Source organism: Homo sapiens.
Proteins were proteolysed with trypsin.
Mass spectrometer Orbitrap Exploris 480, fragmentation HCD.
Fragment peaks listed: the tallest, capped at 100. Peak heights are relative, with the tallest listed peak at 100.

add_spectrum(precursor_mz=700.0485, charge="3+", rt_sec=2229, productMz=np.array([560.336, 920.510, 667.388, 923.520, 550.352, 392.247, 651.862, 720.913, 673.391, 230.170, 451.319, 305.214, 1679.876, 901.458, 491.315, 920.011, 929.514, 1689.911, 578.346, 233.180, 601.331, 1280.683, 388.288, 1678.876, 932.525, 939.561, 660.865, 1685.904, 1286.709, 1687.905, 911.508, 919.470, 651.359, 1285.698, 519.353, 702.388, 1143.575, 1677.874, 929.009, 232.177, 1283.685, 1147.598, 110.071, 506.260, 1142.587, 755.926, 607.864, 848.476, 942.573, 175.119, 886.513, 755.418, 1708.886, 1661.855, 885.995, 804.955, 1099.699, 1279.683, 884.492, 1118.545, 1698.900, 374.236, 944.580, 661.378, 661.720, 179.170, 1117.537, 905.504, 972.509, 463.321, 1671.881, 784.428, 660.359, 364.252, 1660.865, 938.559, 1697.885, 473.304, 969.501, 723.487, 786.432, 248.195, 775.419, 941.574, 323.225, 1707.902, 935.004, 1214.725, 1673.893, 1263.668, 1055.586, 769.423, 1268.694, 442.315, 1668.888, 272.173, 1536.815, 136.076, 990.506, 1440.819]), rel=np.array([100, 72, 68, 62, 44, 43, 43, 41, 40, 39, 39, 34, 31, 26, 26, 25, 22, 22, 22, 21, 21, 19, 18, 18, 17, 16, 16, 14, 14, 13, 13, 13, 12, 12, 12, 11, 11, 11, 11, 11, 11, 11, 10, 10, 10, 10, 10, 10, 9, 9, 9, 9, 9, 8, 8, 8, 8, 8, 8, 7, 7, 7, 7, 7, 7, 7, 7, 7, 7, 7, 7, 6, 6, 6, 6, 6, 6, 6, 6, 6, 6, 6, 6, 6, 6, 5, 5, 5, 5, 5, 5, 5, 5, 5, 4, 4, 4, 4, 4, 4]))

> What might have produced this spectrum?
(tmtpro)-SVS(ph)PEDSEK(tmtpro)K(tmtpro), 0.99

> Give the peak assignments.
560.336: b3-H3PO4 | 667.388: p-H3PO4+++ | 550.352: y4++ | 392.247: b1 | 720.913: y7++ | 451.319: y1 | 305.214: whole tag | 901.458: b6-H3PO4 | 491.315: b2 | 755.926: y8-H3PO4++ 13C | 607.864: y5++ | 755.418: y8-H3PO4++ | 804.955: y9-H3PO4++ | 1099.699: y4 | 1118.545: b8-H3PO4 13C | 1117.537: b8-H3PO4 | 463.321: a2 | 364.252: a1 | 473.304: b2-H2O | 786.432: b5-H3PO4 | 775.419: b9-H3PO4++ | 1214.725: y5 | 442.315: y2++ | 990.506: PEDSEK(tmtpro) internal | 1440.819: y7